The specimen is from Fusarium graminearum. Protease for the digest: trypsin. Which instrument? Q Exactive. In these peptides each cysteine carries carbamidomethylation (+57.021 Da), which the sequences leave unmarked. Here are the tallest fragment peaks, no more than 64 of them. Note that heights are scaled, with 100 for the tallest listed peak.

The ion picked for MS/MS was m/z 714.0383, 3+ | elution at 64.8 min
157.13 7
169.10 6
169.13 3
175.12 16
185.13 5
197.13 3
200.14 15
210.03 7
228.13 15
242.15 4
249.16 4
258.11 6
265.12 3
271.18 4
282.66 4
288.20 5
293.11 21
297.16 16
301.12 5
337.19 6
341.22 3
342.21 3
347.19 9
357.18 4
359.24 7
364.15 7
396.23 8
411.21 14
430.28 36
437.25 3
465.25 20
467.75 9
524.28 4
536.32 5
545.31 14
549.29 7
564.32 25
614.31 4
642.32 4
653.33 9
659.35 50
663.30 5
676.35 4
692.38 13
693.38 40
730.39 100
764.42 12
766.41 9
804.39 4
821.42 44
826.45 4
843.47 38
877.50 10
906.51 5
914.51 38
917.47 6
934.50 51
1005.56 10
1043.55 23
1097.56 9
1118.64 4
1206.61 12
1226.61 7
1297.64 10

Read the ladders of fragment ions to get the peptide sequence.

Given a precursor m/z of 714.0383 and a charge of 3+, the neutral mass equals 2139.093 Da.

In the y series, reading runs from the C-terminus and begins at water plus a proton (19.018):
y1 175.12: +156.10 = R
y2 288.20: +113.08 = L/I
y3 359.24: +71.04 = A
y4 430.28: +71.04 = A
y5 545.31: +115.03 = D
y6 659.35: +114.04 = N
y7 730.39: +71.04 = A
y8 843.47: +113.08 = L/I
y9 914.51: +71.04 = A
y10 1043.55: +129.04 = E
y11 1206.61: +163.06 = Y
From: last y ion; to: whole peptide (MH+); difference: 933.49 = a gap, left open

b ladder, read from the N-terminal end, beginning with a proton (1.007):
b2 169.10: +168.09 = a gap that may be A + P (this step gives no order)
b4 337.19: +168.09 = a gap that may be A + P (this step gives no order)
b5 465.25: +128.06 = Q
b6 564.32: +99.07 = V
b7 692.38: +128.06 = Q
b8 821.42: +129.04 = E
b9 934.50: +113.08 = L/I
b10 1097.56: +163.06 = Y
b11 1226.61: +129.05 = E
b12 1297.64: +71.03 = A

What the steps support is [gap 168.09][gap 168.09]QVQELYEALANDAALR; they leave the rest open. L = Leu or Ile.

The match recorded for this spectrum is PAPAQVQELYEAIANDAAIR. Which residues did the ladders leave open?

168.09 Da is PA, whose residues add up to 168.090.
168.09 Da is PA, whose residues add up to 168.090.
Total: 2139.096 Da calculated, 2139.093 Da from the precursor.

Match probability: 99%
Fragment ions:
157.13 internal-AI-CO
169.10 b2
175.12 y1
185.13 internal-AI
200.14 internal-QV-CO
228.13 internal-QV
258.11 internal-QE
265.12 internal-YE-CO
271.18 y2-NH3
288.20 y2
293.11 internal-YE
297.16 internal-PAQ
301.12 internal-AND
337.19 b4
342.21 y3-NH3
357.18 internal-VQE
359.24 y3
364.15 internal-YEA
396.23 internal-PAQV
430.28 y4
437.25 a5
465.25 b5
524.28 internal-PAQVQ
545.31 y5
564.32 b6
642.32 y6-NH3
653.33 internal-PAQVQE
659.35 y6
692.38 b7
730.39 y7
804.39 b8-NH3
821.42 b8
826.45 y8-NH3
843.47 y8
906.51 a9
914.51 y9
917.47 b9-NH3
934.50 b9
1043.55 y10
1097.56 b10
1206.61 y11
1226.61 b11
1297.64 b12